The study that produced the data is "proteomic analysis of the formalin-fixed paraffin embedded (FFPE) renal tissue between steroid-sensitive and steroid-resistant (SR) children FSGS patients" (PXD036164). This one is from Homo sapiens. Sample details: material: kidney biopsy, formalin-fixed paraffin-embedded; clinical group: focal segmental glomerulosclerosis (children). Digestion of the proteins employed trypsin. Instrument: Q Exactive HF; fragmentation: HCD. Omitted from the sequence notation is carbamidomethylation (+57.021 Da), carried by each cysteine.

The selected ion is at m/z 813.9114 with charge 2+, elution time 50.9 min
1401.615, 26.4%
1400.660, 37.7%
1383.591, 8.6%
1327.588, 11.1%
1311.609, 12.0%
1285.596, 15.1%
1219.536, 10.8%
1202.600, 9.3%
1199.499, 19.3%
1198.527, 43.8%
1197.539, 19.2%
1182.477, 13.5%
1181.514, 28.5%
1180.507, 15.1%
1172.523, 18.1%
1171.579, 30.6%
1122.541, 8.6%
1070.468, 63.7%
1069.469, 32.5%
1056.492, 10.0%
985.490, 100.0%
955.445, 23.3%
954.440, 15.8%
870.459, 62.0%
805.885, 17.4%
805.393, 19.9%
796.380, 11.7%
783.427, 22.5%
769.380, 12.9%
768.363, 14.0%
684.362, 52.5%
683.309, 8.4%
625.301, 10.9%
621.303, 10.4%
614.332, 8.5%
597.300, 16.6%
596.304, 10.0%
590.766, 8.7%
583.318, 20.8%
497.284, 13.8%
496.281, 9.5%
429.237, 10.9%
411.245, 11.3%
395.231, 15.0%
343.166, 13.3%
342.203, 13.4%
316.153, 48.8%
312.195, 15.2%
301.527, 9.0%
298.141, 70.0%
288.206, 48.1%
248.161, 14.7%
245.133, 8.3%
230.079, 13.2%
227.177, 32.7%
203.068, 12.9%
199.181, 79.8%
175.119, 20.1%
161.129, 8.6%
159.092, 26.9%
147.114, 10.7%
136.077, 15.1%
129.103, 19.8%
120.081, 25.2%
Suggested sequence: unidentified